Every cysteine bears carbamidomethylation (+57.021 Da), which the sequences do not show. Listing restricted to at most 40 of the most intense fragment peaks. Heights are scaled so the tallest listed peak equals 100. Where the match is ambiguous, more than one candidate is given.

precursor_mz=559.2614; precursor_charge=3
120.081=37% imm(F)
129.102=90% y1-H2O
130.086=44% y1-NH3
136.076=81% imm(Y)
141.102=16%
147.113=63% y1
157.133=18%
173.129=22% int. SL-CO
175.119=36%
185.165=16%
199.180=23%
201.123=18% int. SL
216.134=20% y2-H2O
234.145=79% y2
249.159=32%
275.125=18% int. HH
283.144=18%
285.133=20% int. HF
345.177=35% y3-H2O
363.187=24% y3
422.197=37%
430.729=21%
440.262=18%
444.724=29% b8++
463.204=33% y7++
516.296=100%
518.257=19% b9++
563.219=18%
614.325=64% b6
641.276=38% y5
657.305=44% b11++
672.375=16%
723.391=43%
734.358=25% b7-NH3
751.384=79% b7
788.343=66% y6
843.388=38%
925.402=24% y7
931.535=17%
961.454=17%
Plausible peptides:
1. (ac)-GVSLTNHHFYDESK (0.99)
PTMs: acetylation on the N-terminus
Elemental formula: C74H106N20O25
Calculated mass: 1674.7638 Da
Precursor mass error: -0.9 ppm
Intensity explained: 67%
Source protein: Glucosidase 2 subunit beta (PRKCSH, P14314)
Position in protein: 22-35
Precursor neutral mass: 1674.762 Da

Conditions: Taxon: Homo sapiens. Recorded for this sample: run type: fraction series; strain: HEK293; material: cells; dose: 250 µg peptide; fraction: 05. The proteins were cleaved with trypsin. Fragmentation mode: HCD.